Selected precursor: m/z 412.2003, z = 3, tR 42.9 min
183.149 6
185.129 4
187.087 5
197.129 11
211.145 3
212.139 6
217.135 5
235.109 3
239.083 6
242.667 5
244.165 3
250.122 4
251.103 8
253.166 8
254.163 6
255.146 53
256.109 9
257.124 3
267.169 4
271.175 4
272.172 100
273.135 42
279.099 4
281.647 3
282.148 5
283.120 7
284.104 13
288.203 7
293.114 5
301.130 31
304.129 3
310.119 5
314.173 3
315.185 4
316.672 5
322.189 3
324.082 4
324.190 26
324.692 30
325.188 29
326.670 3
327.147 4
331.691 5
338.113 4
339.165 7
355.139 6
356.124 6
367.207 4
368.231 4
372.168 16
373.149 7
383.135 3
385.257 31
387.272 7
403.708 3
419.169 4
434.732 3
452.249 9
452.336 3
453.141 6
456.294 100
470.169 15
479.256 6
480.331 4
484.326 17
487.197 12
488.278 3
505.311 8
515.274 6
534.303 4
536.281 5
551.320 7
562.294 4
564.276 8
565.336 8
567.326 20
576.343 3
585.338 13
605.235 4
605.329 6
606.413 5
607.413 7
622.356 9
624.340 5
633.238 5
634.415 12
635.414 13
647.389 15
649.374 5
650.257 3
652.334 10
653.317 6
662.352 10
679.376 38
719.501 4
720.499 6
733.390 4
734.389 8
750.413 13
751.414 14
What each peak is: 183.149 [internal LP-CO], 185.129 [internal AL], 211.145 [internal LP], 251.103 [internal DY-CO], 254.163 [y2-H2O+], 255.146 [y2-NH3+], 272.172 [y2+], 273.135 [a2+], 279.099 [internal DY], 283.120 [b2-H2O+], 284.104 [b2-NH3+], 293.114 [internal YE], 301.130 [b2+], 314.173 [internal EAL], 355.139 [b3-NH3+], 368.231 [y3-NH3+], 372.168 [b3+], 373.149 [internal WAD], 385.257 [y3+], 456.294 [y4+], 470.169 [b4-NH3+], 487.197 [b4+], 567.326 [y5-H2O+], 585.338 [y5+], 633.238 [b5-NH3+], 650.257 [b5+]
Peptide: NWADYEALPR (99%)
PTMs: none
Mass error: +1.0 ppm
Explained intensity: 49%
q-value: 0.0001
Neutral mass: 1233.579 Da
Order taken from the database: N1-W2, P9-R10

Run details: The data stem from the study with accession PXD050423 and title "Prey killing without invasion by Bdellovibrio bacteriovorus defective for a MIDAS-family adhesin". Proteomics of empty E. coli prey bdelloplasts left after predation by a Bdellovibrio bacteriovorus mutant lacking the MIDAS adhesin gene bd0875. The aim was to show that predator proteins secreted during failed invasion remain in the dead prey. A single enriched sample was analysed. Conditions of this sample: organism: Escherichia coli prey with Bdellovibrio bacteriovorus predator; strain: B. bacteriovorus HD100 Δbd0875 on E. coli S17-1; material: empty bdelloplasts enriched by Percoll gradient; genotype: predator deletion of bd0875 (MIDAS adhesin). Protease for the digest: trypsin. The instrument in this experiment was Q Exactive; ions were fragmented by HCD.